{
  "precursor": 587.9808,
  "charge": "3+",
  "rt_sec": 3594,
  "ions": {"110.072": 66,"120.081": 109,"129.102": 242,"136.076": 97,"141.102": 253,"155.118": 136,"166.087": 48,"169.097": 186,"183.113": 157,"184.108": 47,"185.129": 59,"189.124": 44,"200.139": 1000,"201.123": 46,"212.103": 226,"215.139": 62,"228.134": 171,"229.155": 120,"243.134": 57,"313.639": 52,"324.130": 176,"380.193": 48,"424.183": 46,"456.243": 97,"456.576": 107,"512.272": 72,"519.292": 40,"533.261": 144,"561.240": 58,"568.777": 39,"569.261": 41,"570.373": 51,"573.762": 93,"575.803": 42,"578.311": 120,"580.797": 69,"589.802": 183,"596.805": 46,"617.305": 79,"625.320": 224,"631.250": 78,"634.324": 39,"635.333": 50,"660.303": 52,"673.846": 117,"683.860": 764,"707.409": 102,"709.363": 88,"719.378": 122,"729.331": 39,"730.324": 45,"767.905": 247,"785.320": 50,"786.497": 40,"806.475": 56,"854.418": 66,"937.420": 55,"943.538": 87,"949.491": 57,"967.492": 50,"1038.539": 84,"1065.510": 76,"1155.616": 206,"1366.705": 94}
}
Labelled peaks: y2 = 189.12; y7 = 707.41; y8 = 806.48; y9 = 943.54; y11 = 1155.62; y11(2+) = 578.31; y12(2+) = 635.33; y13 = 1366.71; y13(2+) = 683.86; y14(2+) = 719.38; y15(2+) = 767.91; y15(3+) = 512.27; b2 = 228.13; a2 = 200.14; int PA-CO = 141.10; int PA = 169.10; int PN-CO = 184.11; int LA = 185.13; int PN = 212.10; int PAPN = 380.19; int PNPD = 424.18; int PNPDH = 561.24; imm H = 110.07; imm Y = 136.08
Proposed peptide: NLPAPNPDHVGGYKLAV, 99%
Chemical formula: C80H124N22O23
Calculated mass: 1760.9210 Da
Mass error: -0.2 ppm
Matched intensity: 55%
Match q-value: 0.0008

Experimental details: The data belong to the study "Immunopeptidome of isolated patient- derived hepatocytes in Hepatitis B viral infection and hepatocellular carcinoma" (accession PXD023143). Derived from Homo sapiens. Sample details: extract: HLA-I bound peptides (immunoprecipitation). Keep in mind that nobody digested this sample with a protease before measuring it. Data were collected with HCD fragmentation on Orbitrap Fusion Lumos.